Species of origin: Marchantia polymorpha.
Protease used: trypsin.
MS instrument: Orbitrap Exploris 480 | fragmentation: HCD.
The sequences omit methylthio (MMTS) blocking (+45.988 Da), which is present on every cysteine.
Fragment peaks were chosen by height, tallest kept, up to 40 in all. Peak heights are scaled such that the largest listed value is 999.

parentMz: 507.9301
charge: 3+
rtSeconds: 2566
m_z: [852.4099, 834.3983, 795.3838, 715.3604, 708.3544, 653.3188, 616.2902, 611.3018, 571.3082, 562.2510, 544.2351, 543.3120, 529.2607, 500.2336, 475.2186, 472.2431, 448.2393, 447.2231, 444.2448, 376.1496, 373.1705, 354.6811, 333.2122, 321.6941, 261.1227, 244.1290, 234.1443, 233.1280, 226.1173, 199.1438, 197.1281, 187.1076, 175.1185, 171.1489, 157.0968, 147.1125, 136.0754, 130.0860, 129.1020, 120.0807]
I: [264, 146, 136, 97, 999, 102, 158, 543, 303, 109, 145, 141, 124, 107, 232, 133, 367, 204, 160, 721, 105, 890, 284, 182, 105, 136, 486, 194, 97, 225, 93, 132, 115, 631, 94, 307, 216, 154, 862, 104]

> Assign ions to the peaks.
147.1125  y1
234.1443  y2
333.2122  y3
448.2393  y4
611.3018  y5
708.3544  y6
354.6811  y6(2+)
795.3838  y7
852.4099  y8
199.1438  b2
571.3082  b5
129.1020  y1-18
130.0860  y1-17
834.3983  y8-18
653.3188  y12-18(2+)
529.2607  b10-17(2+)
171.1489  a2
543.3120  a5
157.0968  internal VG
187.1076  internal VS
233.1280  internal PY-28
244.1290  internal KD
261.1227  internal PY
373.1705  internal KDE
376.1496  internal PYD
475.2186  internal PYDV
562.2510  internal PYDVS
136.0754  immonium Y

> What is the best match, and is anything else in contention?
  VVKDEVGSPYDVSK [confident, 99%]

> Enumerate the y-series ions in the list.
y1, y2, y3, y4, y5, y6, y7 and y8.